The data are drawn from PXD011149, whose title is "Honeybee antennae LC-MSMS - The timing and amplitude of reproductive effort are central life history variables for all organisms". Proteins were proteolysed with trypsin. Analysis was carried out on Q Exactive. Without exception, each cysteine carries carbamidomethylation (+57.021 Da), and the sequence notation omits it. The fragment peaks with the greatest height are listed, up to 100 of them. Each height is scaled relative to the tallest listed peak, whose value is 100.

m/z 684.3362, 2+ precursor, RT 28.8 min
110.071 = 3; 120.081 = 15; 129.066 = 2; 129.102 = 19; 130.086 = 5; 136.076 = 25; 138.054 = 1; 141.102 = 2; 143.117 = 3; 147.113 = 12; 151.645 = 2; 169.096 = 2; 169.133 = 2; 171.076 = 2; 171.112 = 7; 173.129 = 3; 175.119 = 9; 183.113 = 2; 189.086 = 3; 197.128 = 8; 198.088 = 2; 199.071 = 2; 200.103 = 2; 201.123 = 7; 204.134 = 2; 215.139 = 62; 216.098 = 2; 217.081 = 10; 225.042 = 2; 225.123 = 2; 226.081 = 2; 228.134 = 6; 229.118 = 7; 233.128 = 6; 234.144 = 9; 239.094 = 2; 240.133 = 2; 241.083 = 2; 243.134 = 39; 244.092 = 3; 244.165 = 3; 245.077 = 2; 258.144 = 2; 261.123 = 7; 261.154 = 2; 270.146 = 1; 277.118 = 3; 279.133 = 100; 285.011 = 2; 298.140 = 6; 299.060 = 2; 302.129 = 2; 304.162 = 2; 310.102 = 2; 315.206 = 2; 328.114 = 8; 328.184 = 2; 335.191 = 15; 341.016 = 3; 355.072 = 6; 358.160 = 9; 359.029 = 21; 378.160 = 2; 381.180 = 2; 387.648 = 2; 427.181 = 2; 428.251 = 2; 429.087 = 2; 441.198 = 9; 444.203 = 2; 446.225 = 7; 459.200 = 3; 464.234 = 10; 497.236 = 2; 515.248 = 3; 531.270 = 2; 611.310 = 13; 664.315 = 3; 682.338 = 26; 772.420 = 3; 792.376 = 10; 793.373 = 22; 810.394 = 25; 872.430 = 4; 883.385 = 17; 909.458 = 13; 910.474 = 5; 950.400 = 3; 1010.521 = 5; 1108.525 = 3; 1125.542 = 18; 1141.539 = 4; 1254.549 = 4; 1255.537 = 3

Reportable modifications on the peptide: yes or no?
Modifications to report: none.

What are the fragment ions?
147.11 (y1); 234.14 (y2); 335.19 (y3); 464.23 (y4); 611.31 (y5); 682.34 (y6); 810.39 (y7); 909.46 (y8); 1010.52 (y9); 1125.54 (y10); 243.13 (b2); 358.16 (b3); 459.20 (b4); 129.10 (y1-H2O); 130.09 (y1-NH3); 446.23 (y4-H2O); 792.38 (y7-H2O); 793.37 (y7-NH3); 1108.53 (y10-NH3); 225.12 (b2-H2O); 441.20 (b4-H2O); 215.14 (a2); 171.08 (int TS-H2O); 173.13 (int TV-CO); 183.11 (int TV-H2O); 189.09 (int TS); 199.07 (int DT-H2O); 200.10 (int QA); 201.12 (int TV); 217.08 (int DT); 228.13 (int VQ); 245.08 (int ED); 277.12 (int FE); 120.08 (imm. F)

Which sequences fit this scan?
LEDTVQAFETSK
Posterior probability: 99%